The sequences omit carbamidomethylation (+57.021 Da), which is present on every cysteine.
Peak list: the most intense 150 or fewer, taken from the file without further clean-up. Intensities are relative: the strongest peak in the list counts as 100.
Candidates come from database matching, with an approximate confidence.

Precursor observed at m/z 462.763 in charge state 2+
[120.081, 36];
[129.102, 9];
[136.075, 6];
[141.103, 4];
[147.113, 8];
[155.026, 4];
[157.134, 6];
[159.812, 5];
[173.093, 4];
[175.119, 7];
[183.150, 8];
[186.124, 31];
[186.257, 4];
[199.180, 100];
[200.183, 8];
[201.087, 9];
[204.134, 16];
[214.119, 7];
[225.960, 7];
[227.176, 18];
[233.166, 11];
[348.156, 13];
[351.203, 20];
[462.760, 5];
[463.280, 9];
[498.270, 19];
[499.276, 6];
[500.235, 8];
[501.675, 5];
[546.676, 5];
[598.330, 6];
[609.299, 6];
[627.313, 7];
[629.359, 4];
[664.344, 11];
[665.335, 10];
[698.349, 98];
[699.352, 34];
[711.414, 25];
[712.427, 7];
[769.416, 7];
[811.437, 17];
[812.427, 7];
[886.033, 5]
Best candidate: LIAEFFGK [99%]
Calculated monoisotopic mass: 923.5117 Da
Matched intensity: 72%
Bond coverage: 7 of 7
Taxon: Scophthalmus maximus
Measured neutral mass: 923.511 Da
Residues whose order the peaks leave open: none
Assigned peaks:
  147.113 y1+
  204.134 y2+
  351.203 y3+
  498.270 y4+
  627.313 y5+
  698.349 y6+
  811.437 y7+
  227.176 b2+
  129.102 y1-H2O+
  186.124 y2-H2O+
  609.299 y5-H2O+
  199.180 a2+
  462.760 parent++
  173.093 AE-CO internal
  201.087 AE internal
  348.156 AEF internal
  120.081 imm F
  200.183 a2+ isotope
  499.276 y4+ isotope
  699.352 y6+ isotope

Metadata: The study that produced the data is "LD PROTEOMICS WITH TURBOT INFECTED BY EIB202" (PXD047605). The specimen is from Scophthalmus maximus. Protein digestion was performed with trypsin. Instrument: Q Exactive HF, HCD.